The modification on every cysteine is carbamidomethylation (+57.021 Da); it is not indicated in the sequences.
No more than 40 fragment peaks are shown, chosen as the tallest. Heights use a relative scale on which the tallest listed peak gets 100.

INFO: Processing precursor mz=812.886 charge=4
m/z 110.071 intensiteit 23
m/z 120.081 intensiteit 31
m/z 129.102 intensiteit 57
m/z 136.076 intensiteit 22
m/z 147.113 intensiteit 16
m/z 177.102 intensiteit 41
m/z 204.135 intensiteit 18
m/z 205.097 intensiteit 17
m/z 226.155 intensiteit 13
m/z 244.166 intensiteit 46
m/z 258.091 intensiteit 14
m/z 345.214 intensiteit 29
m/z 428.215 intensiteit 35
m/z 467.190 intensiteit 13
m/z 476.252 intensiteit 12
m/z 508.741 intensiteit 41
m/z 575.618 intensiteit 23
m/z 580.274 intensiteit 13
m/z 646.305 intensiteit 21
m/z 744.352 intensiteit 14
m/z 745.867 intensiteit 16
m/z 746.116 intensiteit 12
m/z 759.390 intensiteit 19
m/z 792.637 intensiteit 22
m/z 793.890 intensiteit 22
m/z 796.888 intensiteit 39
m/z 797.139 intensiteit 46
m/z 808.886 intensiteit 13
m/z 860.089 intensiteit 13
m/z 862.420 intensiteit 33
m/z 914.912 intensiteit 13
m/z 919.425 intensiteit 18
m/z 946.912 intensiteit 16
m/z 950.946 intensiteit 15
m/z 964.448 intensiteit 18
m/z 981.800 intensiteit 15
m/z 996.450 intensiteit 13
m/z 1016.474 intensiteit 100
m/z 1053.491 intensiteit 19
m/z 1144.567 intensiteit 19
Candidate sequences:
  GFTGLMHM(ox)FIM(ox)NIHDDVIKPCLGEDTPK: 70%
  GFTGLM(ox)HMFIM(ox)NIHDDVIKPCLGEDTPK: 15%
  GFTGLM(ox)HM(ox)FIMNIHDDVIKPCLGEDTPK: 10%
The site of the modification is ambiguous.
Organism: Prevotella intermedia; Measured neutral mass: 3247.515 Da
Peak identities (best match):
| m/z | ion |
|---|---|
| 110.07 | H immonium |
| 120.08 | F immonium |
| 129.10 | y1-H2O |
| 147.11 | y1 |
| 177.10 | a2 |
| 205.10 | b2 |
| 226.16 | y2-H2O |
| 244.17 | y2 |
| 258.09 | internal PC |
| 345.21 | y3 |
| 467.19 | internal HDDV |
| 476.25 | b5 |
| 508.74 | y9^2 |
| 646.31 | y6 |
| 744.35 | b7 |
| 759.39 | y7 |
| 793.89 | y14^2 |
| 796.89 | precursor-CH4SO^4 |
| 797.14 | precursor-CH4SO^4 isotope |
| 862.42 | y15^2 |
| 919.43 | y8 |
| 946.91 | b16^2 |
| 981.80 | y25^3 |
| 996.45 | b17^2 |
| 1016.47 | y9 |
| 1144.57 | y10 |

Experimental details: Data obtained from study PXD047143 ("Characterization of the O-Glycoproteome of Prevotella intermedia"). The material is from Prevotella intermedia ATCC 25611 = DSM 20706. Recorded for this sample: strain: ATCC 25611. The protease used was trypsin. Acquisition instrument: Orbitrap Fusion Lumos.